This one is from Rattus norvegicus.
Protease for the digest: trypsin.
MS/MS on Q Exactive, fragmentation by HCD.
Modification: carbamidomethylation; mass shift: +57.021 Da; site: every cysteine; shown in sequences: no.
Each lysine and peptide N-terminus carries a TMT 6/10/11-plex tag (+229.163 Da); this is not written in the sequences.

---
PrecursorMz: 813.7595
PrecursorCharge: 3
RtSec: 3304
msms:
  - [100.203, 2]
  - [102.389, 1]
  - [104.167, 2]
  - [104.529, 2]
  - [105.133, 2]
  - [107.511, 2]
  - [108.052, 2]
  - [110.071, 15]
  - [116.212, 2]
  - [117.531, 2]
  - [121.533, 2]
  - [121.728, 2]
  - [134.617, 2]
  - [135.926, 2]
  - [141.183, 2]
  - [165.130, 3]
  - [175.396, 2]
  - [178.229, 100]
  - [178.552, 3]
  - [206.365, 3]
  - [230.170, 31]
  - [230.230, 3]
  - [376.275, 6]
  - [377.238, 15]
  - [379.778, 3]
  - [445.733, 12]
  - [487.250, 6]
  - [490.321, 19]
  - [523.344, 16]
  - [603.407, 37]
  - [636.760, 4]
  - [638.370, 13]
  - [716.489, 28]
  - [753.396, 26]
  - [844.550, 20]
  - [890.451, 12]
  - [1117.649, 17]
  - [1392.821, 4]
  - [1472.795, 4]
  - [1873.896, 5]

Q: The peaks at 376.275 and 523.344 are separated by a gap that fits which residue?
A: The gap amounts to 147.069; the matching residue is phenylalanine (F) at residue mass 147.068.

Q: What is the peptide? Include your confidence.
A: FILIQASDVGEM(+15.99)HDDFK, probability 99%

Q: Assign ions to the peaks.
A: 110.071 -> imm(H), 230.170 -> cleaved tag, 376.275 -> y1, 377.238 -> b1, 445.733 -> y5++, 490.321 -> b2, 523.344 -> y2, 603.407 -> b3, 638.370 -> y3, 716.489 -> b4, 753.396 -> y4, 844.550 -> b5, 890.451 -> y5, 1117.649 -> b8

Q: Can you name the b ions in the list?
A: b1, b2, b3, b4, b5 and b8.

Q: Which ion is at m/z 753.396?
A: The peak at m/z 753.396 belongs to y4, i.e. the last 4 residues (DDFK), charge 1+.

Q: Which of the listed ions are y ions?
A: y1, y2, y3, y4 and y5.